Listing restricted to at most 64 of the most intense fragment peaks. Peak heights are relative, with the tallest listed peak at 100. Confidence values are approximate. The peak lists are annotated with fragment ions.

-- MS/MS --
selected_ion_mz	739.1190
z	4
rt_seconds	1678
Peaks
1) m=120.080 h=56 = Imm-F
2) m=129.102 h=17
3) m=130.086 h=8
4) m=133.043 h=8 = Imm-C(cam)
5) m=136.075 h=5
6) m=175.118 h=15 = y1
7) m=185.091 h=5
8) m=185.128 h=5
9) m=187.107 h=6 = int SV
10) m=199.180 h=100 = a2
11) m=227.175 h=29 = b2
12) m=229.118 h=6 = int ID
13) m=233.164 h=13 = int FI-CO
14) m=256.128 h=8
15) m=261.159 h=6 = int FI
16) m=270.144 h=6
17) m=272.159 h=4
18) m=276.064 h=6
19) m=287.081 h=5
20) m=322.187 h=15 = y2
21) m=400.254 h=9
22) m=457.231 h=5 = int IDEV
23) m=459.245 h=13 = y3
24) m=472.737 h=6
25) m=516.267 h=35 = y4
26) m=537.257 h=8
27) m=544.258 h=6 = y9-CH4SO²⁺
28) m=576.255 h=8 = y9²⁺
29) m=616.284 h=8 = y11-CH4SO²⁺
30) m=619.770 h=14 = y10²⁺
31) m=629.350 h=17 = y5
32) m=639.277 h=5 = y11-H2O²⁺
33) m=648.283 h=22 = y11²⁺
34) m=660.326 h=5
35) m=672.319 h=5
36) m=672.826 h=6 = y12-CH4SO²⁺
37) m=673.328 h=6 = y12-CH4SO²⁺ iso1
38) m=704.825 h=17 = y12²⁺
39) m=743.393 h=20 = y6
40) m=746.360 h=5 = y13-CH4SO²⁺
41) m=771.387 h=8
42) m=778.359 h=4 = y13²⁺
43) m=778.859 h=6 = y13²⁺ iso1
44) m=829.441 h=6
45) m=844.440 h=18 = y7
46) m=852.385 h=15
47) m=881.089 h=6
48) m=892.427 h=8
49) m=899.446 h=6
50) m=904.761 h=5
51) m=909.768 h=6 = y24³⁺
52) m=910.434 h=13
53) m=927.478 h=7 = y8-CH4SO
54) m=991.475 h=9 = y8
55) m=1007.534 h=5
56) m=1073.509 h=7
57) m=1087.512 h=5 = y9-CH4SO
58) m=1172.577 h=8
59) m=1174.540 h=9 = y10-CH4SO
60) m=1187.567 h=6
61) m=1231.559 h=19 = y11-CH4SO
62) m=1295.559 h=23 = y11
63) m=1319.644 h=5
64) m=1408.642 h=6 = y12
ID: LLSSVQGEKIDEVFIGSC[Carbamidomethyl]M[Oxidation]TNIGHFR (confident, 99%)
Modifications: carbamidomethylation on C18 and oxidation on M19; Molecular formula: C128H205N35O41S2; Monoisotopic mass: 2952.4474 Da; Error: -0.2 ppm; Bonds covered: 14 of 25; Residues the ladder does not order: S3-V13

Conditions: Recorded for this sample: material: biological traces on historical clothing; extract: SDS-PAGE single band, trypsin digest. The proteins were cleaved with trypsin. Measurements were performed with Orbitrap Astral as the instrument.